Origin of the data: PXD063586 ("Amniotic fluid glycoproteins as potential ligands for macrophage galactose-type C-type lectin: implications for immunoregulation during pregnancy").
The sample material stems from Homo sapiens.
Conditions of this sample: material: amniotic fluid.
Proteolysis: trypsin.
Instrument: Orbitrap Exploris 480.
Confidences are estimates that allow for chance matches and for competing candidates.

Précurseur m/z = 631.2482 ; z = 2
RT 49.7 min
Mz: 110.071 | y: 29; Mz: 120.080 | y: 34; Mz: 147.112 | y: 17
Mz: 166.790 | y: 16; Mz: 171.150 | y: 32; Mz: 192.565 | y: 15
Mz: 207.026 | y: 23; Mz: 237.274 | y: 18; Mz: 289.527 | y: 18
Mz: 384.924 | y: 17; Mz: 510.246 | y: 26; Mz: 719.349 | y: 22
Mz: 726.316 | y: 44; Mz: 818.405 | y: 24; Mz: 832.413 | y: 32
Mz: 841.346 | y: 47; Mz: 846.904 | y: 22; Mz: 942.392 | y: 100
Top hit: C(mmts)GLTDSETC(mmts)LK, firm
Cleavages seen: 6 of 10 | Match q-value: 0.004 | Source protein: Mucin-5AC (MUC5AC, P98088) | Residues: 478-488 | Precursor neutral mass: 1260.482 Da
Interpreted peaks: y1 = 147.112 | b2 = 207.026 | y4 = 510.246 | y6 = 726.316 | y7 = 841.346 | y8 = 942.392